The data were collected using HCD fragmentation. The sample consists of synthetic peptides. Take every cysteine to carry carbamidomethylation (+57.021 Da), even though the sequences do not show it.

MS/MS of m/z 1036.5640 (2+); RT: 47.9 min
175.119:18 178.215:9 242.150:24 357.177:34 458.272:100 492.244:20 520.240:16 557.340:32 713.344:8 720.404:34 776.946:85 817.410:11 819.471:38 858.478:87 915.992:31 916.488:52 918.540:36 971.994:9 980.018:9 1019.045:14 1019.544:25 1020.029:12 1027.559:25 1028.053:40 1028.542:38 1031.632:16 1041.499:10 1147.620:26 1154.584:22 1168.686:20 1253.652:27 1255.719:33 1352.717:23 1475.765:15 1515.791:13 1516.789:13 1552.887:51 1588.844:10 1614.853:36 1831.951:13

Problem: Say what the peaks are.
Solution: 175.119 -> y_1; 458.272 -> y_4; 557.340 -> y_5; 720.404 -> y_6; 819.471 -> y_7; 918.540 -> y_8; 1031.632 -> y_9; 1168.686 -> y_10; 1255.719 -> y_11; 1552.887 -> y_14; 776.946 -> y_14++; 858.478 -> y_15++; 915.992 -> y_16++; 980.018 -> y_17++; 242.150 -> b_2; 357.177 -> b_3; 520.240 -> b_4; 817.410 -> b_7; 1041.499 -> b_9; 1154.584 -> b_10; 1253.652 -> b_11; 1352.717 -> b_12; 1515.791 -> b_13; 1614.853 -> b_14; 492.244 -> a_4; 1027.559 -> prec-H2O++; 1028.053 -> prec-NH3++; 916.488 -> y_16++ isotope; 1516.789 -> b_13 isotope

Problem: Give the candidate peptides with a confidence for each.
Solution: LQDYPSLSHLVVYVPSVR
Estimated probability: 0.99

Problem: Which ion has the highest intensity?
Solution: Identity of m/z 458.272: y_4 - the last 4 residues (PSVR), charge 1+.